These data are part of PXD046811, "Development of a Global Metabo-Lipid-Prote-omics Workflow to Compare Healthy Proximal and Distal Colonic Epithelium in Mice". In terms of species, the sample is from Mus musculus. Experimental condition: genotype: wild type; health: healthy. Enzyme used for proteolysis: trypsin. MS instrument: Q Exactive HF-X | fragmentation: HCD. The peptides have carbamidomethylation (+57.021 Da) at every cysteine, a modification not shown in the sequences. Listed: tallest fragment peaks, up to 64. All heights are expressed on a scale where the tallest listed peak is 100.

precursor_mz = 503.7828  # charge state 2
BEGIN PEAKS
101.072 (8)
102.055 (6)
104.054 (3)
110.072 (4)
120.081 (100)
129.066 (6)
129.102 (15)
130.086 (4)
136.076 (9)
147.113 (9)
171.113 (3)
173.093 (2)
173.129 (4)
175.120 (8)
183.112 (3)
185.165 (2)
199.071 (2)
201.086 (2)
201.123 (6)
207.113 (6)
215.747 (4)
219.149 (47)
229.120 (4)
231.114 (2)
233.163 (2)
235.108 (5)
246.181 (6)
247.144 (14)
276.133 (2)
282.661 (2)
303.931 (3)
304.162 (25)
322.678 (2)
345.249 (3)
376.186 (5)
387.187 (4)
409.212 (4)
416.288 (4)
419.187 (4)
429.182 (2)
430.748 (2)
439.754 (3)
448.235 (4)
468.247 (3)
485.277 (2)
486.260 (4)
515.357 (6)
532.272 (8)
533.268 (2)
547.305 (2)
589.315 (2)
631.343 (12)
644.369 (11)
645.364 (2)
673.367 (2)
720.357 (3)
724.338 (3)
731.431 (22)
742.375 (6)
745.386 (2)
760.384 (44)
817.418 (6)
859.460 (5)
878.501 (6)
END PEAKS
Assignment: GAFSEVAVVK - secure
Modifications: none; Elemental formula: C46H75N11O14; Mass error: +1.5 ppm; Protein: Myotonin-protein kinase (Dmpk, P54265); Precursor neutral mass: 1005.551 Da
Peak identities:
  101.072 a2
  102.055 E immonium
  120.081 F immonium
  129.066 b2
  129.102 y1-H2O
  130.086 y1-NH3
  147.113 y1
  246.181 y2
  276.133 b3
  345.249 y3
  387.187 int(SEVA)
  416.288 y4
  430.748 y8-H2O(2+)
  439.754 y8(2+)
  515.357 y5
  731.431 y7
  878.501 y8
Another precursor seems to contribute: FVEVLDER (2+), giving y1 175.120, b2 247.144, y2 304.162, b3 376.186, y3 419.187, y4 532.272, y5 631.343, y6 760.384